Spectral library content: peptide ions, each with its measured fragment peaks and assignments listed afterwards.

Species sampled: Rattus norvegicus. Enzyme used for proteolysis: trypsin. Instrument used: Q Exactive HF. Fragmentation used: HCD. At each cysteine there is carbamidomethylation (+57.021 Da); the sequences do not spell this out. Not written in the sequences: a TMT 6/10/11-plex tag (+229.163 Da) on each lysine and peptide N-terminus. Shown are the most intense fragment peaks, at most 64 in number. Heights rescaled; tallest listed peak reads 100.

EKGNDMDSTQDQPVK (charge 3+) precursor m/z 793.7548
101.072 [4] imm. Q; 107.967 [3]
138.055 [3]; 145.050 [5]
163.061 [5]; 175.120 [4]
204.088 [5]; 230.171 [21] intact tag
286.703 [8] y3 2+; 359.213 [3] b1
376.276 [40] y1; 444.273 [3] b4 2+
475.344 [9] y2; 501.785 [40] b5 2+
567.310 [3] b6 2+; 571.396 [3]
572.398 [100] y3; 577.283 [5]
624.320 [3]; 624.820 [51] b7 2+
668.337 [9] b8 2+; 682.441 [6]
683.432 [20] y4-NH3; 700.458 [25] y4
704.866 [4]; 709.855 [7] b9-H2O 2+
718.862 [10] b9 2+; 727.377 [4]
753.370 [10]; 761.406 [4]
761.865 [60]; 768.889 [8]
773.888 [6] b10-H2O 2+; 775.479 [31]
781.754 [4]; 782.075 [7]
782.895 [16] b10 2+; 784.872 [3]
785.378 [9]; 787.753 [13] parent-H2O 3+
788.081 [36] parent-NH3 3+; 815.485 [21] y5
825.919 [6]; 826.423 [7]
831.406 [5] b11-H2O 2+; 831.888 [6] b11-NH3 2+
839.906 [3]; 840.402 [56] b11 2+
848.916 [10]; 890.426 [9]
896.422 [4]; 904.432 [33] b12 2+
943.542 [6] y6; 1002.510 [7] b14 2+
1002.992 [3]; 1044.603 [4] y7
1104.067 [4]; 1111.062 [6]
1111.562 [14]; 1131.627 [12] y8
1133.621 [4] b6; 1248.638 [5] b7
1377.706 [5] y10; 1679.808 [4] b11
Confidence: 0.99